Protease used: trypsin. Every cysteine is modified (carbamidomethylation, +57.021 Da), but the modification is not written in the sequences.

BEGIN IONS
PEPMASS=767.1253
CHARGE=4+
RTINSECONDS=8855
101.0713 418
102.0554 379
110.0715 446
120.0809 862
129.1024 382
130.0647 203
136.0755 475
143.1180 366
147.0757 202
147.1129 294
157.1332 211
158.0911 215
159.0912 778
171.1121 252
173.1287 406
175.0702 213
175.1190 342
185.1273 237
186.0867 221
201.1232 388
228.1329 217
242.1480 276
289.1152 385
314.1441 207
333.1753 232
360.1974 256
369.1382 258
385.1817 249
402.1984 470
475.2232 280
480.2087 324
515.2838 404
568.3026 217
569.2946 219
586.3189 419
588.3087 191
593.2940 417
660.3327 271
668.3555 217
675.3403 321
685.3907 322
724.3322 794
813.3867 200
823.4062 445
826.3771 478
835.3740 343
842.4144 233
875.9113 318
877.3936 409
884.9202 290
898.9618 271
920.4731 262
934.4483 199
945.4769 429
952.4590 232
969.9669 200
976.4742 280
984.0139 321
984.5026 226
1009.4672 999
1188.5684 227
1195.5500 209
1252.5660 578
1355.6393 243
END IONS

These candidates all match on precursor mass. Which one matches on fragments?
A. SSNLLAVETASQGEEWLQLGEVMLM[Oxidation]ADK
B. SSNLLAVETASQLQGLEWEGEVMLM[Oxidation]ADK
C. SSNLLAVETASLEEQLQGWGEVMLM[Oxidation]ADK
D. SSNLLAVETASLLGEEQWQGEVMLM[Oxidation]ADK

The answer is SSNLLAVETASLEEQLQGWGEVMLM[Oxidation]ADK, option C.

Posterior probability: 98%
Fragment ions: {"147.1129": "y_1", "333.1753": "y_3", "480.2087": "y_4", "593.2940": "y_5", "724.3322": "y_6", "823.4062": "y_7", "952.4590": "y_8", "1009.4672": "y_9", "1195.5500": "y_10", "1252.5660": "y_11", "875.9113": "y_15^2", "175.0702": "b_2", "289.1152": "b_3", "402.1984": "b_4", "515.2838": "b_5", "586.3189": "b_6", "685.3907": "b_7", "129.1024": "y_1-18", "934.4483": "y_8-18", "945.4769": "y_9-64", "1188.5684": "y_11-64", "568.3026": "b_6-18", "569.2946": "b_6-17", "668.3555": "b_7-17", "147.0757": "a_2", "143.1180": "int. AV-28", "157.1332": "int. LA-28", "171.1121": "int. AV", "173.1287": "int. SL-28", "185.1273": "int. LA", "201.1232": "int. SL", "228.1329": "int. NL", "242.1480": "int. QL", "101.0713": "imm. Q", "102.0554": "imm. E", "159.0912": "imm. W"}
Further peaks fit a co-eluting peptide: NAQAPAHPSAHLEEDTVVAVLNTIHEIVSDSLDNAR (5+, m/z 767.59): y_1 175.1190, b_2 186.0867, b_3 314.1441, y_3 360.1974, b_4 385.1817, y_4 475.2232, y_5 588.3087, y_6 675.3403, y_9 976.4742